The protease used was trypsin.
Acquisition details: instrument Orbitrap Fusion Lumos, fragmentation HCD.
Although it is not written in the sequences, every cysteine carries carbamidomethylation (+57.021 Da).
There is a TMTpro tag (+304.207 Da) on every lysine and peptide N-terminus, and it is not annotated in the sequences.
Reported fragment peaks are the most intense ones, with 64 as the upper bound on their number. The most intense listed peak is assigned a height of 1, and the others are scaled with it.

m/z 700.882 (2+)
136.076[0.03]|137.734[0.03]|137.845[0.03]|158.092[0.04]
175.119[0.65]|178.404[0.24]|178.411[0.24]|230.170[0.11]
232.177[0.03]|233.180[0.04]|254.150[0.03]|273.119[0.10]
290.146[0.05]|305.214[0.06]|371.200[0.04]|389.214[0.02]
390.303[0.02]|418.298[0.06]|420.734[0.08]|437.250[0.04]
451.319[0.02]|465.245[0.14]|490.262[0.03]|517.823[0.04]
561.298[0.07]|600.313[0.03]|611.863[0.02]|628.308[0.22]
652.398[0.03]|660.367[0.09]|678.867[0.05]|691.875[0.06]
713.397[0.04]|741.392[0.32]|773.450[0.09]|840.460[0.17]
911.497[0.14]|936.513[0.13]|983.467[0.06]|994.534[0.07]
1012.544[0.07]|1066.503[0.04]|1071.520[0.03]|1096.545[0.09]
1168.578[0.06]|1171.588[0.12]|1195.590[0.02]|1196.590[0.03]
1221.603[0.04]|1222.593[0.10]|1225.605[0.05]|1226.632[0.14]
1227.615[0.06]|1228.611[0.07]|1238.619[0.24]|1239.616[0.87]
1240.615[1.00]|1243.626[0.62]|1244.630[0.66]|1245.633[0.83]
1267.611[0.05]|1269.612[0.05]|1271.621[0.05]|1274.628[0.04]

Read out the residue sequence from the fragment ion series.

The neutral mass is 1399.749 Da for the 2+ precursor at m/z 700.882.

The y ions, taken from the C-terminus, build up from water plus a proton (19.018):
y1 175.119: +156.101 = R
y2 290.146: +115.027 = D
y3 389.214: +99.068 = V
y4 490.262: +101.048 = T
y5 561.298: +71.036 = A
y6 660.367: +99.069 = V
y7 773.450: +113.083 = L/I
y8 936.513: +163.063 = Y
From the last y ion to the intact peptide (MH+): 464.24 = C(+57.02) with the terminal +304.21

b series from the N-terminal end, starting value H+ (1.007):
b1 465.245: +464.238 = C(+57.02) with the terminal +304.21
b2 628.308: +163.063 = Y
b3 741.392: +113.084 = L/I
b4 840.460: +99.068 = V
b5 911.497: +71.037 = A
b6 1012.544: +101.047 = T
b8 1226.632: +214.088 = a gap, perhaps D + V
Remaining mass between the last b ion and MH+ - H2O: 156.11 = R

The matched peptide reads CYIVATVDR and has a calculated mass of 1399.745 Da. These steps cannot tell L from I.

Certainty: 99%
Assigned peaks: y1 175.119, b3 741.392, b2 628.308, b4 840.460, b5 911.497, b1 465.245, b8 1226.632, y8 936.513, y2-NH3 273.119, y7 773.450, y6 660.367, b6-H2O 994.534, y5 561.298, b6 1012.544, prec-H2O++ 691.875, whole tag 305.214, y2 290.146, a1 437.250, y1-NH3 158.092, y3-H2O 371.200, a3 713.397, a2 600.313, y4 490.262, immonium Y 136.076, y3 389.214